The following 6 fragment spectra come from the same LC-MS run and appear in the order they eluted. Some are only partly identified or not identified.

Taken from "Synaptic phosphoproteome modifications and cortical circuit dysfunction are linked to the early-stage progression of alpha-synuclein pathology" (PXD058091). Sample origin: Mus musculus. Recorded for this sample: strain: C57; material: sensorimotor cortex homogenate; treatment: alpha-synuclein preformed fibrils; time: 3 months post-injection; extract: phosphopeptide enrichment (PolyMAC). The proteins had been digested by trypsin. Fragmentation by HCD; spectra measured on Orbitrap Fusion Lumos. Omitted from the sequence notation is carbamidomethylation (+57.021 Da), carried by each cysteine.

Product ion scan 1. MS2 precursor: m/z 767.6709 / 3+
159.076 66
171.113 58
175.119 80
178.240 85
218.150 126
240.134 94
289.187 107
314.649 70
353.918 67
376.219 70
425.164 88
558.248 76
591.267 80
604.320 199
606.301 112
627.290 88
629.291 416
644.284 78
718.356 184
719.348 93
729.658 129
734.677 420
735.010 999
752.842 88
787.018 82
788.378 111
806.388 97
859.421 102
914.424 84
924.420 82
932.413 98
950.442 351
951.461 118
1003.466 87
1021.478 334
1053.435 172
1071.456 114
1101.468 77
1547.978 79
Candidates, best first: {"KGEGDAAPS(+79.97)EEKAGSAETESAAK isolated at M+1": 0.99}
Explained intensity: 57%
Backbone bonds with an ion: 8 of 22
Fragment annotation: 159.076 -> SA internal, 218.150 -> y(2), 240.134 -> AAP internal, 289.187 -> y(3), 376.219 -> y(4), 558.248 -> b(6), 629.291 -> b(7), 734.677 -> prec-H3PO4+++, 735.010 -> prec-H3PO4+++ isotope, 788.378 -> y(8)-H2O, 806.388 -> y(8), 950.442 -> y(10), 1003.466 -> y(11)-H2O, 1021.478 -> y(11)

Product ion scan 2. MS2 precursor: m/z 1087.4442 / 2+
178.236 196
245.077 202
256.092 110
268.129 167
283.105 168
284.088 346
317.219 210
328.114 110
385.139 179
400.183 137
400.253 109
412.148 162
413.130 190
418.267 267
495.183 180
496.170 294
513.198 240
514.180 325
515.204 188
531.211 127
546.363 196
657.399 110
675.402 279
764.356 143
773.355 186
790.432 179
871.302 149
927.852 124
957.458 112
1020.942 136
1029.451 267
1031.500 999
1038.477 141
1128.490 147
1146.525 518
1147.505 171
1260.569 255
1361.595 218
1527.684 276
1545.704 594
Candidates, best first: {"QGDETPS(+79.97)TNN(+0.98)GSDDEKTGLK": 0.65, "QGDETPS(+79.97)TN(+0.98)NGSDDEKTGLK": 0.25}
Fragment annotation for the leading candidate: 245.077 -> DE internal, 283.105 -> b(3)-H2O, 284.088 -> b(3)-NH3, 317.219 -> y(3), 400.253 -> y(4)-H2O, 412.148 -> b(4)-H2O, 413.130 -> b(4)-NH3, 418.267 -> y(4), 513.198 -> b(5)-H2O, 514.180 -> b(5)-NH3, 546.363 -> y(5), 657.399 -> y(6)-H2O, 675.402 -> y(6), 773.355 -> y(15)-H3PO4++, 790.432 -> y(7), 1031.500 -> y(10)-H2O, 1146.525 -> y(11)-H2O, 1147.505 -> y(11)-NH3, 1260.569 -> y(12)-H2O, 1545.704 -> y(15)-H3PO4

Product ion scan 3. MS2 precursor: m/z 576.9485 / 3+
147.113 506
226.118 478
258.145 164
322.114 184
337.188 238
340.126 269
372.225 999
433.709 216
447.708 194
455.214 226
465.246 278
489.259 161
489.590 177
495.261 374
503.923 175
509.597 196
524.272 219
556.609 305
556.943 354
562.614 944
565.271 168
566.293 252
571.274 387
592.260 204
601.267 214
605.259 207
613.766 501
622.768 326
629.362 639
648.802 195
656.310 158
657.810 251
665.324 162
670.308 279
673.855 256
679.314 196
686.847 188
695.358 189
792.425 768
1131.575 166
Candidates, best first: {"DSHTR(+0.98)TTHYGSLPQK": 0.90}
Explained intensity: 56%
Backbone bonds with an ion: 9 of 14
Fragment annotation: 147.113 -> y(1), 226.118 -> PQ internal, 258.145 -> y(2)-NH3, 322.114 -> b(3)-H2O, 340.126 -> b(3), 372.225 -> y(3), 465.246 -> y(8)++, 509.597 -> y(13)+++, 566.293 -> y(10)++, 571.274 -> prec-NH3+++, 613.766 -> b(11)-H2O++, 622.768 -> b(11)++, 629.362 -> y(6), 670.308 -> b(12)-H2O++, 679.314 -> b(12)++, 686.847 -> y(12)-NH3++, 695.358 -> y(12)++, 792.425 -> y(7), 1131.575 -> y(10)

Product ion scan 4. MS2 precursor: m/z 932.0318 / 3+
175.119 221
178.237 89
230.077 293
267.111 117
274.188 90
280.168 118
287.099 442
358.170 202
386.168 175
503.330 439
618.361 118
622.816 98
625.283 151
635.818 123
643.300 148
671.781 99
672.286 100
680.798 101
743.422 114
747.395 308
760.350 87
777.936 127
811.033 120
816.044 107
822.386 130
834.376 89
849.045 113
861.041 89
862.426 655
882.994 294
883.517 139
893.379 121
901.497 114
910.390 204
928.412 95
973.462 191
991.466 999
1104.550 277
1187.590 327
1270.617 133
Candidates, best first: {"NDGVKESS(+79.97)ES(+79.97)TNTT(+79.97)IEDEDTKVR": 0.10, "NDGVKES(+79.97)SES(+79.97)TNTT(+79.97)IEDEDTKVR": 0.10, "NDGVKESS(+79.97)EST(+79.97)NTT(+79.97)IEDEDTKVR": 0.10, "NDGVKES(+79.97)SEST(+79.97)NTT(+79.97)IEDEDTKVR": 0.05}
Fragment annotation for the leading candidate: 175.119 -> y(1), 230.077 -> b(2), 274.188 -> y(2), 287.099 -> b(3), 358.170 -> a(4), 386.168 -> b(4), 503.330 -> y(4), 618.361 -> y(5), 643.300 -> b(6), 747.395 -> y(6), 862.426 -> y(7), 928.412 -> b(9)-H3PO4, 973.462 -> y(8)-H2O, 991.466 -> y(8), 1104.550 -> y(9), 1187.590 -> y(10)-H3PO4

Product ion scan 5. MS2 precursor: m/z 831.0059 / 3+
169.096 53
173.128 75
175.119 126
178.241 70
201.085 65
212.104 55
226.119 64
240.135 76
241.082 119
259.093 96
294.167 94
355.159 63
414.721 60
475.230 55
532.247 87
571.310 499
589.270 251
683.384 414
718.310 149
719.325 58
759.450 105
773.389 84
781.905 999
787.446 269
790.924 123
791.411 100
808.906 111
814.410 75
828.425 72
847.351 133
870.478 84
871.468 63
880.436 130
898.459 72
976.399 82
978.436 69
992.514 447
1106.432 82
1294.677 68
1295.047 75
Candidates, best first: {"KAGPLGGSSY(+79.97)EEEEEEEGGGGGER isolated at M+1": 0.65, "KAGPLGGS(+79.97)SYEEEEEEEGGGGGER isolated at M+1": 0.15, "KAGPLGGSS(+79.97)YEEEEEEEGGGGGER isolated at M+1": 0.10}
Fragment annotation for the leading candidate: 169.096 -> b(4)-NH3++, 175.119 -> y(1), 240.135 -> b(3)-NH3, 475.230 -> y(5), 532.247 -> y(6), 589.270 -> y(7), 718.310 -> y(8), 847.351 -> y(9), 976.399 -> y(10)

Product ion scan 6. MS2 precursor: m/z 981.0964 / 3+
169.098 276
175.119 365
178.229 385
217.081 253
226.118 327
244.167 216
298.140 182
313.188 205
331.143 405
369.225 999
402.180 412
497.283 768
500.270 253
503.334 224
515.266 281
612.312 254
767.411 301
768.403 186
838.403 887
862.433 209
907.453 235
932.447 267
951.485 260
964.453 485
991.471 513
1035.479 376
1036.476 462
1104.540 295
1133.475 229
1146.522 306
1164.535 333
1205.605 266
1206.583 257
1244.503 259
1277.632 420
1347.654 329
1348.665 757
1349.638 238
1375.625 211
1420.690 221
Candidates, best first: {"SSSS(+79.97)VQLMESSESTNTTIEDEDTKVR isolated at M+1": 0.20, "S(+79.97)SSSVQLMESSESTNTTIEDEDTKVR isolated at M+1": 0.20, "SSS(+79.97)SVQLMESSESTNTTIEDEDTKVR isolated at M+1": 0.15, "SS(+79.97)SSVQLMESSESTNTTIEDEDTKVR isolated at M+1": 0.10}
Fragment annotation for the leading candidate: 175.119 -> y(1), 503.334 -> y(4), 862.433 -> y(7), 991.471 -> y(8), 1104.540 -> y(9), 1205.605 -> y(10), 1420.690 -> y(12)